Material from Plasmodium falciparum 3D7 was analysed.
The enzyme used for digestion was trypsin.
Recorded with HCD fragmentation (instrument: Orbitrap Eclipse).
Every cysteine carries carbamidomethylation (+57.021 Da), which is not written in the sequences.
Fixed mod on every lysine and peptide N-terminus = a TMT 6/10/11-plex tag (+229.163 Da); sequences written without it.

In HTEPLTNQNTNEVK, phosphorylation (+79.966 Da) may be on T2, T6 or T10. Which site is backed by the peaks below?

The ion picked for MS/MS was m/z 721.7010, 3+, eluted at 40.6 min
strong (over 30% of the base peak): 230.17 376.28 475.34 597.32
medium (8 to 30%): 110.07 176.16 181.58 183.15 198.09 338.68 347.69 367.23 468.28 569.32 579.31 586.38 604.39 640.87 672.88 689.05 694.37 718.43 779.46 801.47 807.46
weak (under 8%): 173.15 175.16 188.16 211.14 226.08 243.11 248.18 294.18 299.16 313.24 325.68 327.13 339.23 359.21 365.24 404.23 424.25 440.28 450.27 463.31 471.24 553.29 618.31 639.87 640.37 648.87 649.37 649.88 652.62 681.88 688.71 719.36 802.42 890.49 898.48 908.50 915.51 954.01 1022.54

Site = T10; peptide = HTEPLTNQNT(ph)NEVK. T10, not T6, is consistent with b6 at 908.50 and b7 at 1022.54. What is seen for b4^2 at 347.69, b3 at 597.32 and b5 at 807.46 fits T10 and does not fit T2.

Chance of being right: 0.99
Fragment matches:
y1 376.28
y2 475.34
y3 604.39
y4 718.43
b1 367.23
b2 468.28
b3 597.32
b3^2 299.16
b4 694.37
b4^2 347.69
b5 807.46
b5^2 404.23
b6 908.50
b7 1022.54
y3-H2O 586.38
y3-NH3^2 294.18
y5-H3PO4 801.47
y6-H3PO4 915.51
b2-H2O 450.27
b3-H2O 579.31
b4-H2O^2 338.68
b6-H2O 890.49
a1 339.23
a2 440.28
a3 569.32
a5 779.46
p-H3PO4^3 689.05
internal-PL-CO 183.15
internal-PL 211.14
internal-NQ 243.11
imm(H) 110.07
intact tag 230.17